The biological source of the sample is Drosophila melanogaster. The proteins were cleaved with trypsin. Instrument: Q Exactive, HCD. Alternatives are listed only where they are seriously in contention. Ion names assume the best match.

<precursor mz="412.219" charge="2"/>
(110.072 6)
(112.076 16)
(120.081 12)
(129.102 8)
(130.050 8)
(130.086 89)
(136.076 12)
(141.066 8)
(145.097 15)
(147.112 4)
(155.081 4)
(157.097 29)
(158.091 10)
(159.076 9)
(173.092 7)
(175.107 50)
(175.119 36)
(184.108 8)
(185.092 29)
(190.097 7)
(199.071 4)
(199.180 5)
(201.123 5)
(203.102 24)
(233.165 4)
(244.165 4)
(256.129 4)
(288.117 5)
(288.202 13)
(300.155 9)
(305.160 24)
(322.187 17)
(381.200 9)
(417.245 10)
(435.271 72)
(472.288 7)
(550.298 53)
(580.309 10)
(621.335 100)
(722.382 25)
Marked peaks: 621.335 y5; 435.271 y3; 550.298 y4; 175.107 a2; 175.119 y1; 185.092 b2-H2O; 722.382 y6; 305.160 y2-NH3; 203.102 b2; 322.187 y2; 145.097 internal TA-CO; 120.081 immonium F; 158.091 y1-NH3; 300.155 internal ADI; 173.092 internal TA; 288.117 internal TAD; 256.129 b3-H2O; 155.081 internal TA-H2O
Match: TTADIFR
Confidence: firm, 99%
Theoretical neutral mass: 822.4236 Da | Backbone bonds with an ion: 6 of 6 | Species: Drosophila melanogaster | Observed mass: 822.423 Da | Residues whose order the peaks leave open: none